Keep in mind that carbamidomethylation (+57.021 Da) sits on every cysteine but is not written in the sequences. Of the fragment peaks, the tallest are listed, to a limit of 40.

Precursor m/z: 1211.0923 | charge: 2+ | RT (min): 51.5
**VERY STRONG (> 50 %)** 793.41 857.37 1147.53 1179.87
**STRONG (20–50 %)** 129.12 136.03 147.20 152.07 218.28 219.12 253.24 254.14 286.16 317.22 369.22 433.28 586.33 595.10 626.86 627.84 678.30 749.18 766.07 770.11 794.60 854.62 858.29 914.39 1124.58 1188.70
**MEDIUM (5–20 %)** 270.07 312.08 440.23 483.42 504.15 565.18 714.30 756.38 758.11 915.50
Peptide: RPDLM(+15.99)IDGPLQYDAAVM(+15.99)ADVAK
Reliability: confident
Calculated monoisotopic mass: 2420.1716 Da; Intensity explained: 38%; Bond coverage: 10 of 21; Protein: Phosphate acetyltransferase (pta, P0A9M8)
Peak assignments: {"b7": 857.37, "b13(2+)": 766.07, "imm(Y)": 136.03, "b3": 369.22, "y2": 218.28, "b11(2+)": 626.86, "y1": 147.20, "b10": 1124.58, "b2": 254.14, "b8": 914.39, "a1 or y1-18": 129.12, "b7 isotope": 858.29, "y3": 317.22, "a6": 714.30}

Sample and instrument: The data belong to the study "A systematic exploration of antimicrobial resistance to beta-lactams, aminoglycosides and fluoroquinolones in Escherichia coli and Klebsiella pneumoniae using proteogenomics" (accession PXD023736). Taxonomy: Escherichia coli. Conditions of this sample: material: cell pellet; medium: Mueller-Hinton II broth; time: overnight culture. enzyme=trypsin. These are HCD spectra acquired on Orbitrap Fusion Lumos. Expect fragment mass errors of up to 0.5 m/z.